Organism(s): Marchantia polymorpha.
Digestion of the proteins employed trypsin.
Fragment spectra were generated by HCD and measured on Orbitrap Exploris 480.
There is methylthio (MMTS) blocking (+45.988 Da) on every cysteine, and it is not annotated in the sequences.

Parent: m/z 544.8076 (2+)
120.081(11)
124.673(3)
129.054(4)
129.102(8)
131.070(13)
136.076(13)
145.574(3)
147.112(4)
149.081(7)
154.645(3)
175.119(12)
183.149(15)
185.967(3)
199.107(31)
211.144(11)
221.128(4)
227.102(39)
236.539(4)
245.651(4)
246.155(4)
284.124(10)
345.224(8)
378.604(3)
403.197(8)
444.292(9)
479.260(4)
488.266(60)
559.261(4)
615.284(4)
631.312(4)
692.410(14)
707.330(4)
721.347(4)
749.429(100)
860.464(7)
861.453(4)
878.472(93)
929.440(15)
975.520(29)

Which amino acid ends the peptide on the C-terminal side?
Arginine (R).

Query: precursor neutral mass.
Take the m/z, subtract 1.00728, multiply what remains by 2, and you get 1087.601 Da.

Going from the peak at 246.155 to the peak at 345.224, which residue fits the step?
That is a gap of 99.069, so it matches valine (V) (residue mass 99.068).

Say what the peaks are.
{"175.119": "y(1)", "246.155": "y(2)", "345.224": "y(3)", "444.292": "y(4)", "692.410": "y(6)", "749.429": "y(7)", "878.472": "y(8)", "975.520": "y(9)", "488.266": "y(9)++", "211.144": "b(2)", "860.464": "y(8)-H2O", "479.260": "y(9)-H2O++", "183.149": "a(2)", "199.107": "internal PE-CO", "227.102": "internal PE", "284.124": "internal PEG", "631.312": "internal PEGFTV", "120.081": "F immonium"}

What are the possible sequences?
LPEGFTVVAR [near certain]

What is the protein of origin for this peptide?
GMP synthase [glutamine-hydrolyzing] (AXG93_1200s1670, A0A176WLP6), residues 155 to 164.